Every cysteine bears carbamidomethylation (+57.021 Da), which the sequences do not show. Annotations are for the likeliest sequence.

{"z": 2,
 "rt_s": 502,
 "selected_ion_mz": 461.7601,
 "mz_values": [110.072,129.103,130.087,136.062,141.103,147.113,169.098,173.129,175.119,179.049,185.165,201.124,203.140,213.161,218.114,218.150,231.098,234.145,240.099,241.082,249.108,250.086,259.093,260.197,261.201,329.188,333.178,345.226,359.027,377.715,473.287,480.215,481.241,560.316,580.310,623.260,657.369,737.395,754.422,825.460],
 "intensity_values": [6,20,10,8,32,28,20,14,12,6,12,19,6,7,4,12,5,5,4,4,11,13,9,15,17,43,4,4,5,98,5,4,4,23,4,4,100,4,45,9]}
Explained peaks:
a_2	141.103
b_2	169.098
y_1	175.119
y_6²⁺	329.188
y_3	345.226
y_7²⁺	377.715
y_4	473.287
int. PPSQA	481.241
y_5	560.316
int. PPSQAV	580.310
y_6	657.369
y_7-NH3	737.395
y_7	754.422
y_8	825.460
Proposed peptide: PAPPSQAVR - 99%
Mods: none
Formula: C40H67N13O12
Theoretical neutral mass: 921.5032 Da
Precursor error: +2.6 ppm
Matched intensity: 61%
Backbone bonds with an ion: 7 of 8
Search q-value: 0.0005
Protein: RGG repeats nuclear RNA binding protein C (RGGC, Q9LVT8)
Taxon: Arabidopsis thaliana
Observed mass: 921.506 Da
Order taken from the database: A7-V8

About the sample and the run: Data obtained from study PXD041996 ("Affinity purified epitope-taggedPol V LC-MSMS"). Material from Arabidopsis thaliana was analysed. RNA polymerase V was affinity purified from an Arabidopsis thaliana T87 cell line stably expressing FLAG-tagged NRPE1 and analysed by LC-MS/MS to confirm its subunit composition, supporting a cryo-EM structure of the Pol V elongation complex bound to KTF1. A single run was acquired. Sample details: strain: T87 cell line; material: cultured cells; genotype: stably expressing 3xFLAG-10xHis-NRPE1 and GFP; extract: anti-FLAG affinity purified Pol V complex; medium: JPL3 medium. Proteins were subjected to digestion with trypsin. Data were collected with HCD fragmentation on Q Exactive.